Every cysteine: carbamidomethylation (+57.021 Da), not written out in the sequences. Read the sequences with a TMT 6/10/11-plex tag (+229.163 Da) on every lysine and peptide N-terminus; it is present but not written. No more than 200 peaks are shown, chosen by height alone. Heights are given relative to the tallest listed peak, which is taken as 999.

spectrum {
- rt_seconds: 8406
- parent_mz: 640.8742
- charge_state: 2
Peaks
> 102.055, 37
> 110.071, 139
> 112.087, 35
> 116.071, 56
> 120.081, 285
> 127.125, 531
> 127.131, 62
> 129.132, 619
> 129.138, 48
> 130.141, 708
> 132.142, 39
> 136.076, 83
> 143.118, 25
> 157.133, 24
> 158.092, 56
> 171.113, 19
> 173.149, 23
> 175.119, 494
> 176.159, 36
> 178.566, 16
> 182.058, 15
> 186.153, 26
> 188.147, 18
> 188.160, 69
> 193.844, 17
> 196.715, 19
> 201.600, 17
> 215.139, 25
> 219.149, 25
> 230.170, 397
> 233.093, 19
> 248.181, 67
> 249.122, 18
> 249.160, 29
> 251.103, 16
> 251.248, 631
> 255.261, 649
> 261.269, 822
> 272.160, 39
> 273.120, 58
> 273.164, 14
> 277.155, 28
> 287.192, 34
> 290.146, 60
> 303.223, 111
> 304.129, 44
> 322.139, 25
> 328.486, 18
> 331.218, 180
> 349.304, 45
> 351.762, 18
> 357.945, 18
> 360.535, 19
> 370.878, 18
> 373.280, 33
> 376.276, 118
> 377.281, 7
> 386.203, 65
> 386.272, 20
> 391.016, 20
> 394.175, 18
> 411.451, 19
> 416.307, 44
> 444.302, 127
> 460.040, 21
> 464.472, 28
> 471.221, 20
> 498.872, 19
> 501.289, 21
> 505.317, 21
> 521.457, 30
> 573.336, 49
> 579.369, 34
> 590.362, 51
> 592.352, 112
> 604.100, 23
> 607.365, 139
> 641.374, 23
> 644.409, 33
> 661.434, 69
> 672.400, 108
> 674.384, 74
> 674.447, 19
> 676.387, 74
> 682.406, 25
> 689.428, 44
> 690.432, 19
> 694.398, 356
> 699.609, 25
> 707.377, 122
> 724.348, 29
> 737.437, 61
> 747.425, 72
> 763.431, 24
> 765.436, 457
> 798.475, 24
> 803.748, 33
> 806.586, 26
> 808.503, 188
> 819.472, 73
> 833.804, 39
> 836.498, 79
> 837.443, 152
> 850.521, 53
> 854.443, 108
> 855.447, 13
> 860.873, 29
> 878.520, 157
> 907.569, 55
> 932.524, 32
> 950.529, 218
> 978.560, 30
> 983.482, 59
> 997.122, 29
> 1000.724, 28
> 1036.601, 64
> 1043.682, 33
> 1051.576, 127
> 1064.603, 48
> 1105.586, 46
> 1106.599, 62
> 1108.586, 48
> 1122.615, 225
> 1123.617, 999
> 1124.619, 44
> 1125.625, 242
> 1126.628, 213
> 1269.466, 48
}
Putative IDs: {"TLYSALLDR": "near certain, 99%"}
Mods: only the fixed ones; Backbone bonds with an ion: 8 of 8; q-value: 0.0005; Protein match: Uncharacterized protein (MGAL_10B077959, A0A8B6D786); Protein positions: 151-159; Stretches of unproven order: none
Peak labels: y1 = 175.12, y2 = 290.15, y6 = 674.38, y7 = 837.44, y8 = 950.53, b1 = 331.22, b2 = 444.30, b3 = 607.37, b4 = 694.40, b5 = 765.44, b6 = 878.52, y1-17 = 158.09, y2-17 = 273.12, y3-17 = 386.20, y8-18 = 932.52, b4-18 = 676.39, b5-18 = 747.43, a1 = 303.22, a2 = 416.31, a3 = 579.37, a5 = 737.44, a6 = 850.52, internal-SAL = 272.16, internal-YSA-18 = 304.13, internal-YSA = 322.14, R-17 immonium = 112.09, Y immonium = 136.08, intact tag = 230.17, reporter ion = 127.13, reporter ion = 127.13, reporter ion = 129.13, reporter ion = 129.14, reporter ion = 130.14, internal-SAL M+1 = 273.16

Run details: Material from Mytilus galloprovincialis was analysed. The sample: run type: fraction series; material: gills; mixed conditions: control, solvent control (acetone) and TDCPP 10 µg/L at 7 and 28 days; extract: high pH reversed-phase peptide fraction; fraction: fraction 6. Digestion enzyme: trypsin. Data were collected on LTQ Orbitrap Elite.